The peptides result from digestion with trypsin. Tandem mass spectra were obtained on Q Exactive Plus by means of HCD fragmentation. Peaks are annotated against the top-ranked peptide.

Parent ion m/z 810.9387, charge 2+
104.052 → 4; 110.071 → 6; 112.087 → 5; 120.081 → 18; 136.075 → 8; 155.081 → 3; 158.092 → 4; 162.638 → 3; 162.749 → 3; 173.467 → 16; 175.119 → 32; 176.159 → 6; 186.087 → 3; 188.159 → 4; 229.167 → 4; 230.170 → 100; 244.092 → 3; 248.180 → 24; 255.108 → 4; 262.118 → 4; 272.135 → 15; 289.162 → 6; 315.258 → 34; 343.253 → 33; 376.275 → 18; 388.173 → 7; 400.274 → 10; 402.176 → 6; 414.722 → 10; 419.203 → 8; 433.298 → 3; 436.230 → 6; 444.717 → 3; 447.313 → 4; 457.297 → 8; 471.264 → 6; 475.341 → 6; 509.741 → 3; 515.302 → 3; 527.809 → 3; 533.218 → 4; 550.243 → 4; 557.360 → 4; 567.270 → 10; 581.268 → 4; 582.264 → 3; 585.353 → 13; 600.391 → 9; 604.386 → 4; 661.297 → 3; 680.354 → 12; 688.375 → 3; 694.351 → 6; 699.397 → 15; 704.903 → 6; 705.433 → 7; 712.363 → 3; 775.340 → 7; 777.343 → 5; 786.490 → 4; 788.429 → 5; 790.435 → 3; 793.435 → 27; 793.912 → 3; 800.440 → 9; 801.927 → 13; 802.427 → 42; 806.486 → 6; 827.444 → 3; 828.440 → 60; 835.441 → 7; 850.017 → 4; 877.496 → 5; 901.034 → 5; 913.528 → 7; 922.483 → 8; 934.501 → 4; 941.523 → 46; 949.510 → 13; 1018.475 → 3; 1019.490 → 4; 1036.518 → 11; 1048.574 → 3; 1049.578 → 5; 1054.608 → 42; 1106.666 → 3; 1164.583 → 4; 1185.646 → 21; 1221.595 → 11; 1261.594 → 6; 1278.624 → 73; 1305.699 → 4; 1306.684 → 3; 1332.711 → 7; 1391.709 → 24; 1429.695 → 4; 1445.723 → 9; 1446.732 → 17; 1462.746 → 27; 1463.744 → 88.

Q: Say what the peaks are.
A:
mz,ion
175.119,y1 +R
289.162,y2 +N
436.230,y3 +F
567.270,y4 +M
680.354,y5 +L
793.435,y6 +I
922.483,y7 +E
1036.518,y8 +N
1164.583,y9 +Q
1221.595,y10 +G
1278.624,y11 +G
343.253,b1 +(tmt)-I
400.274,b2 +G
457.297,b3 +G
585.353,b4 +Q
699.397,b5 +N
828.440,b6 +E
941.523,b7 +I
1054.608,b8 +L
1185.646,b9 +M
1332.711,b10 +F
158.092,y1-NH3
272.135,y2-NH3
419.203,y3-NH3
550.243,y4-NH3
1019.490,y8-NH3
1261.594,y11-NH3
315.258,a1
557.360,a4
800.440,a6
913.528,a7
801.927,parent-H2O++
802.427,parent-NH3++
186.087,internal GQ
244.092,internal NE
262.118,internal FN
104.052,immonium M
112.087,immonium R-NH3
120.081,immonium F
230.170,intact tag

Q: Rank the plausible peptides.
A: (tmt)-IGGQNEILMFNR, probability 99%

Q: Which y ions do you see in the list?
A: y1, y2, y3, y4, y5, y6, y7, y8, y9, y10 and y11.

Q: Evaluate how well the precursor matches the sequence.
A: Calculated m/z: 810.9401; error: -1.7 ppm.